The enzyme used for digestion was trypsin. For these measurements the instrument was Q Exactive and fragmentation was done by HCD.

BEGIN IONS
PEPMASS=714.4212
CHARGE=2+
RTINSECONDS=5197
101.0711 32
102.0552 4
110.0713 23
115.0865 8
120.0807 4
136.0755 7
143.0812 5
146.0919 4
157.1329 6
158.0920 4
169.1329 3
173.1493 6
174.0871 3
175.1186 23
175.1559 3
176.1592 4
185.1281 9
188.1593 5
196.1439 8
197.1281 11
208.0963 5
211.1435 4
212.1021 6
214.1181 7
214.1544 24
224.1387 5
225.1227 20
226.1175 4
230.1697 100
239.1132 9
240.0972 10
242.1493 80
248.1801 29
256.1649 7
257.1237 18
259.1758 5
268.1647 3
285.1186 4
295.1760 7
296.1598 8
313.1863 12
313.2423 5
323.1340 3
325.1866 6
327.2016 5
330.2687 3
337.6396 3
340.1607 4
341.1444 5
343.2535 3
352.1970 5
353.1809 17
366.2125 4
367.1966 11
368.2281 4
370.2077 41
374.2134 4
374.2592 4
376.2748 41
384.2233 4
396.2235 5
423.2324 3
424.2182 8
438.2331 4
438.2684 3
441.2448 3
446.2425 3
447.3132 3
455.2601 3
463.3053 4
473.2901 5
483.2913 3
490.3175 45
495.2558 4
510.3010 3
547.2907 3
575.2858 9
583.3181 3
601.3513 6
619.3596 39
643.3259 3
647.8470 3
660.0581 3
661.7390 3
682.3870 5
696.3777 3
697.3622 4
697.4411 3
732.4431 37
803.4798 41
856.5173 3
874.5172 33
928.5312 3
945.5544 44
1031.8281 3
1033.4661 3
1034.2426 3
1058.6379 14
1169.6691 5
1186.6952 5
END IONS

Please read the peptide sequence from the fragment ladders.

Precursor (2+) at m/z 714.4212: neutral mass 1426.828 Da.

y ladder as read from the C-terminus, with water plus a proton (19.018) as the base:
y1 376.2748: +357.2570 = K(+229.16)
y2 490.3175: +114.0427 = N
y3 619.3596: +129.0421 = E
y4 732.4431: +113.0835 = L/I
y5 803.4798: +71.0367 = A
y6 874.5172: +71.0374 = A
y7 945.5544: +71.0372 = A
y8 1058.6379: +113.0835 = L/I
y9 1186.6952: +128.0573 = Q
Beyond the last y ion, up to the whole peptide (MH+): 241.14 = maybe L/I + Q; order not shown

The b series goes from the N-terminus, and its starting value is a proton (1.007):
b2 242.1493: +241.1420 = maybe L/I + Q; order not shown
b3 370.2077: +128.0584 = Q
b4 483.2913: +113.0836 = L/I

These singly charged ions give only part of the sequence: [241.1420]QLAAALENK[+229.1629]. L is written for L/I.

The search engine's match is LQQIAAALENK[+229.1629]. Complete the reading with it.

LQ accounts for the 241.1420 gap (calc. 241.143).
The peptide's calculated mass is 1426.835 Da.

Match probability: 99%
Peaks accounted for: 376.2748: y1, 490.3175: y2, 619.3596: y3, 732.4431: y4, 803.4798: y5, 874.5172: y6, 945.5544: y7, 1058.6379: y8, 1186.6952: y9, 242.1493: b2, 370.2077: b3, 483.2913: b4, 601.3513: y3-18, 928.5312: y7-17, 1169.6691: y9-17, 224.1387: b2-18, 225.1227: b2-17, 352.1970: b3-18, 353.1809: b3-17, 214.1544: a2, 115.0865: int. AA-28, 143.0812: int. AA, 157.1329: int. IA-28, 185.1281: int. IA, 214.1181: int. AAA, 256.1649: int. IAA, 257.1237: int. QQ, 313.1863: int. QIA, 327.2016: int. IAAA, 384.2233: int. QIAA, 441.2448: int. QQIA, 101.0711: Imm-Q, 102.0552: Imm-E, 230.1697: whole tag